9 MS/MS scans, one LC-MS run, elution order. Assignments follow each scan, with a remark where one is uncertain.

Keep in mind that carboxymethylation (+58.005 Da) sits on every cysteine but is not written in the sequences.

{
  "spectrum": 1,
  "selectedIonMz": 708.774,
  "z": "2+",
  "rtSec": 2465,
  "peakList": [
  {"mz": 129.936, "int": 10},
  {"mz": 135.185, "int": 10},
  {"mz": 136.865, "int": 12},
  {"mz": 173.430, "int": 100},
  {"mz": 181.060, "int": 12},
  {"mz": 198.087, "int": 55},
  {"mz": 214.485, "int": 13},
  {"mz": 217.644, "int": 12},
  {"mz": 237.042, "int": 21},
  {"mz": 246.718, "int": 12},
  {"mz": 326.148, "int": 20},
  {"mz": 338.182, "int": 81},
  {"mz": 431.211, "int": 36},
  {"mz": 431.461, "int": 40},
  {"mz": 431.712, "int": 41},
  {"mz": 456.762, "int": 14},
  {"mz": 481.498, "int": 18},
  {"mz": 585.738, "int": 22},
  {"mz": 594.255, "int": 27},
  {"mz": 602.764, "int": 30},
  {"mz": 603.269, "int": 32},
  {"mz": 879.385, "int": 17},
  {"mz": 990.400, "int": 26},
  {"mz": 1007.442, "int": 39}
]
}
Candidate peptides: unidentified

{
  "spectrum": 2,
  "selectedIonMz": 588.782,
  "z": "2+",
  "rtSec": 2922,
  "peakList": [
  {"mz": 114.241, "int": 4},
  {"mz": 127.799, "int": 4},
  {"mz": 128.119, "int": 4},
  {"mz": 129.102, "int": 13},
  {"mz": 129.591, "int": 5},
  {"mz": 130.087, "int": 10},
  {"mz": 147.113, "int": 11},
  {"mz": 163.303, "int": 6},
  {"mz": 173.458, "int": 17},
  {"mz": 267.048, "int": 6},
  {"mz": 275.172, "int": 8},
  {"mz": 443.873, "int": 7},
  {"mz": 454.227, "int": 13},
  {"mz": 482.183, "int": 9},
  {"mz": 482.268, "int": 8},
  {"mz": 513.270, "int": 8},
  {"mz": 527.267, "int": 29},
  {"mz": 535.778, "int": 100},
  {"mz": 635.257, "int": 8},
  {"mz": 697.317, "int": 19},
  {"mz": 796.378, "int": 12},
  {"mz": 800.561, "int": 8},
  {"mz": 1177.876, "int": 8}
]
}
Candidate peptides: no reliable match

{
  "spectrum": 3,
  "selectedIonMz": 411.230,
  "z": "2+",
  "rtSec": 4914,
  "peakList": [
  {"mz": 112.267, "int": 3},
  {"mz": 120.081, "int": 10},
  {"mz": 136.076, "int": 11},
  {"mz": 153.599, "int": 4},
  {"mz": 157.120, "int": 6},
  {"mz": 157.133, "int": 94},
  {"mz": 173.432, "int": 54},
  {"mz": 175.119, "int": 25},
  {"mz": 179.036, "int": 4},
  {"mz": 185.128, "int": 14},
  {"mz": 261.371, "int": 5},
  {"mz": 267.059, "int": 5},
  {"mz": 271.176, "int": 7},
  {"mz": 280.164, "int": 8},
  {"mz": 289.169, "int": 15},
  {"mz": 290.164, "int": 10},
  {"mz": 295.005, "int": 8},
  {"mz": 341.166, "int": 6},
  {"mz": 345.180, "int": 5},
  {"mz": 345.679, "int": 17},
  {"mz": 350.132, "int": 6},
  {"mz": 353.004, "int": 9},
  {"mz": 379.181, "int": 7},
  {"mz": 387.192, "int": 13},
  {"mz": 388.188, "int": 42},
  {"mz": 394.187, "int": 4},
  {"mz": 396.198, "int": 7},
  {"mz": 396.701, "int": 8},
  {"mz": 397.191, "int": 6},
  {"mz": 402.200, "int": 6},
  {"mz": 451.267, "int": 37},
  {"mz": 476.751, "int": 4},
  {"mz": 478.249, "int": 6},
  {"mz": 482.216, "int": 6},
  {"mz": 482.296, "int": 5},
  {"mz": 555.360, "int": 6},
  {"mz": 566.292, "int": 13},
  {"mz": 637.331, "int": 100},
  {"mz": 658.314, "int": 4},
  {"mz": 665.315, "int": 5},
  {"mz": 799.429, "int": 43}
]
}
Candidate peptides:
  ALADYIR (35%)
  AIADYLR (35%)
Interpreted peaks (best match): [(175.119, "y1"), (451.267, "y3"), (566.292, "y4"), (637.331, "y5"), (185.128, "b2"), (271.176, "y2-NH3"), (157.133, "a2"), (350.132, "int ADY"), (136.076, "imm. Y")]

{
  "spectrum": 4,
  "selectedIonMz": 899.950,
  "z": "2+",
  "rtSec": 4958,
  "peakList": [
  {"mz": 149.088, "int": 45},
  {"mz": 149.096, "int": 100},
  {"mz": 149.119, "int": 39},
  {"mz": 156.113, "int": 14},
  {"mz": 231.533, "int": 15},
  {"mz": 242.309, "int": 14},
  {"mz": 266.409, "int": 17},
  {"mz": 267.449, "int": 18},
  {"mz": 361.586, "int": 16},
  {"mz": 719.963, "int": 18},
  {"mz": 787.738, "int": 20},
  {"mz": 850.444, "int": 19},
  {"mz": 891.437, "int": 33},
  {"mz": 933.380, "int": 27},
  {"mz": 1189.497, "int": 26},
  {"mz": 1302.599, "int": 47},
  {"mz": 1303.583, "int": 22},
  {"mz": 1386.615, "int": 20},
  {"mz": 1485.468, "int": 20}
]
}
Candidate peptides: unidentified

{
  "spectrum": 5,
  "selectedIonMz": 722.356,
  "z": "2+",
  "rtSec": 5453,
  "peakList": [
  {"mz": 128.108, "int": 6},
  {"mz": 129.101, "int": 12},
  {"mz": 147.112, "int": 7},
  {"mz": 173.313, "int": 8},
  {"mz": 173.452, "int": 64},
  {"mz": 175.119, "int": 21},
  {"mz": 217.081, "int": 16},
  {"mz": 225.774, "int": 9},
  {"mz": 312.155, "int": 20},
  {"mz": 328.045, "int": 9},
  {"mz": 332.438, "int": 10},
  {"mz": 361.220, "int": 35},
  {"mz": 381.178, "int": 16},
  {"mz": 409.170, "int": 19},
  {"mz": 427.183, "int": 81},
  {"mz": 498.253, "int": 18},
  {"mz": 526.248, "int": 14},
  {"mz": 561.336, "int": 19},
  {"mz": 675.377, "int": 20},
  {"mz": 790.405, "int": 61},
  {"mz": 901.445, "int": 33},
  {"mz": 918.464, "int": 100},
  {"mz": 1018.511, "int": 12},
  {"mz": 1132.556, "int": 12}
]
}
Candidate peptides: none found

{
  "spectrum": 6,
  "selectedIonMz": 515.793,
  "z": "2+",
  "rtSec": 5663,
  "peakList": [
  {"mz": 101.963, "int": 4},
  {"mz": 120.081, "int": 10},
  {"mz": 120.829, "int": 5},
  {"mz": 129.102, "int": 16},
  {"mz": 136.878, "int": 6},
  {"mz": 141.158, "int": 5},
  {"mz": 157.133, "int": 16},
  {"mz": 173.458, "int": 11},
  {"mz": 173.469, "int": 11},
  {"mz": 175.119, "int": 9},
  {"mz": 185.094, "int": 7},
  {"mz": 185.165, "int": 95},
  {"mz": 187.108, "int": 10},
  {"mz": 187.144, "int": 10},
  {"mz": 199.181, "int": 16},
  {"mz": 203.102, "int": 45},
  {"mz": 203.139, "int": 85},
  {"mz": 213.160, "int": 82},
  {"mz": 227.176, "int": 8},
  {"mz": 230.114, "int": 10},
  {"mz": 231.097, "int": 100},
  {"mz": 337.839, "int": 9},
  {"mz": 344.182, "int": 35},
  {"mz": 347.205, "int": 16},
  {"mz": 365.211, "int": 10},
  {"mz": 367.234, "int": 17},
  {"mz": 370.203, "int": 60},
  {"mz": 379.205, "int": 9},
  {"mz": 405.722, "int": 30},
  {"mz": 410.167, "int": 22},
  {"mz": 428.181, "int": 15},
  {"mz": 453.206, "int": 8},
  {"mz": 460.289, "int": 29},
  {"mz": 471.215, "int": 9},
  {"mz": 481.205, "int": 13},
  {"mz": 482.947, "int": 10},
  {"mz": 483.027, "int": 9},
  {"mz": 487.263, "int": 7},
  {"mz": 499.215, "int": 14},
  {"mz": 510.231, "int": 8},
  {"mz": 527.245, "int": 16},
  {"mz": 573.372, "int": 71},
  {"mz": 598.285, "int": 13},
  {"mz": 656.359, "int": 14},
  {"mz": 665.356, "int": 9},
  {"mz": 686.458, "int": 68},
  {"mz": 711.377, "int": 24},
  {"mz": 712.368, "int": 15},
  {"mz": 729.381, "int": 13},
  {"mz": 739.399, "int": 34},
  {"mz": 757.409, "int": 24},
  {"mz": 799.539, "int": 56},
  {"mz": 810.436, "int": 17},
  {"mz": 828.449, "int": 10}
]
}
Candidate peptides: no peptide assigned
Several fragments fit a peptide of similar m/z: TEIIILATR [z=2] - y1 175.119, b2 231.097, b3 344.182, y3 347.205, y4 460.289, y5 573.372, y6 686.458, y7 799.539

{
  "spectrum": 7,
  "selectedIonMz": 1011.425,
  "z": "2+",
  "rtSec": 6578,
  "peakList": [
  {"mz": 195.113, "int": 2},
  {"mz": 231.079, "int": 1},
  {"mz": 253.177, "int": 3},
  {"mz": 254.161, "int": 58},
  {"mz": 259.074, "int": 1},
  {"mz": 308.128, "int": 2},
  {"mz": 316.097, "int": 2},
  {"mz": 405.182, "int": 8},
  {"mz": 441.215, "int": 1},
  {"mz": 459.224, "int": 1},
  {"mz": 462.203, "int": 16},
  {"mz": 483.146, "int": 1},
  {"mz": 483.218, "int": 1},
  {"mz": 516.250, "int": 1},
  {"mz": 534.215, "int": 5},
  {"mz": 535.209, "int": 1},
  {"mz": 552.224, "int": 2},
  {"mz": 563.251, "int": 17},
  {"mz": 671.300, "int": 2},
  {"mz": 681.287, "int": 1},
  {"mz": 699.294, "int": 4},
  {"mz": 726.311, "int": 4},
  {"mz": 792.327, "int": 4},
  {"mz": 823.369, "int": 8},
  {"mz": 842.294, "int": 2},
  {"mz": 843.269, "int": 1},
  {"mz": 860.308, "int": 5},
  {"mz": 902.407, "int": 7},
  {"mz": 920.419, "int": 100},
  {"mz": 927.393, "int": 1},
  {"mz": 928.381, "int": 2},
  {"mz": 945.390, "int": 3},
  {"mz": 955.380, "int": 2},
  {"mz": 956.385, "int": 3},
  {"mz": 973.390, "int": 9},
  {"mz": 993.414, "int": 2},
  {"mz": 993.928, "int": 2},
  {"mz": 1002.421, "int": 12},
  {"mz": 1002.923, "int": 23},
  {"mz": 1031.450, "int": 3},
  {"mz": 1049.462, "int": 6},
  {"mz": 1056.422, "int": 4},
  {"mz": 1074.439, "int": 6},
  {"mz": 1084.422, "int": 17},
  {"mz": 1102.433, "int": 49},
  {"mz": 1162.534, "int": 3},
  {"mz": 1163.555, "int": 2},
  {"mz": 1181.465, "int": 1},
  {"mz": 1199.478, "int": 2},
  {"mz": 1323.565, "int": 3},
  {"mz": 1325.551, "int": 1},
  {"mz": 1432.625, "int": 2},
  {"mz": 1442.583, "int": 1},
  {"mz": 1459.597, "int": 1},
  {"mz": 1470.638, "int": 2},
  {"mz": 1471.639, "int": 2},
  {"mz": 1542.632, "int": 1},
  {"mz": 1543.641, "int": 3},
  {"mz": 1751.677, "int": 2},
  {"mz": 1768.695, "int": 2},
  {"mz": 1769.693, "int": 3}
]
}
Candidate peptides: no reliable match

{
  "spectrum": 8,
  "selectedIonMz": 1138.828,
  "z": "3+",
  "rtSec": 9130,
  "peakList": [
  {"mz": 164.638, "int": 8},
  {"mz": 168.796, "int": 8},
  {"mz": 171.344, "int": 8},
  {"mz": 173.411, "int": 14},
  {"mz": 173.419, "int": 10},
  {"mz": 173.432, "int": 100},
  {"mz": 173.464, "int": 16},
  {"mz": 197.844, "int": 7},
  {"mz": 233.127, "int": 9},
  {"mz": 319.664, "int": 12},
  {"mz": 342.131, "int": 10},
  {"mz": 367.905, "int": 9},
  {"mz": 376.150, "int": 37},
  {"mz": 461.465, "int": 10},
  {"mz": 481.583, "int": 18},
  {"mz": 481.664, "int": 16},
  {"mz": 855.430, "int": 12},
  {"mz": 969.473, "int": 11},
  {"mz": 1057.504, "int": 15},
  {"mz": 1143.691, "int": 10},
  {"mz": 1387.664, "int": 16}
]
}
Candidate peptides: no confident match

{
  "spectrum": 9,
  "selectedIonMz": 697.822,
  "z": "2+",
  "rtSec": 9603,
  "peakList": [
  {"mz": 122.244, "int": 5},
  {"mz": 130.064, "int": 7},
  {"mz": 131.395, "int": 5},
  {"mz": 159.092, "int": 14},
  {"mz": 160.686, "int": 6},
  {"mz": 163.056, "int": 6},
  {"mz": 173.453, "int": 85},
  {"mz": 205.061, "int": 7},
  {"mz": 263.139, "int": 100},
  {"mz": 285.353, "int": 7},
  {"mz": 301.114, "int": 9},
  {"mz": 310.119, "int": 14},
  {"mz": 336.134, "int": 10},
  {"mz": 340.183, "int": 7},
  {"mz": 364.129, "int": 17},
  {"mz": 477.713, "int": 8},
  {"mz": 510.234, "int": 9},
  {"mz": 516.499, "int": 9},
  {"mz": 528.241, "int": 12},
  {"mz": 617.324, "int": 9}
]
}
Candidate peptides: unidentified

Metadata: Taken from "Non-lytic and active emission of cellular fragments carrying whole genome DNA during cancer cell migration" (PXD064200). The sample under study is from Mus musculus. The peptides come from proteins digested with trypsin. Spectra from Orbitrap Fusion.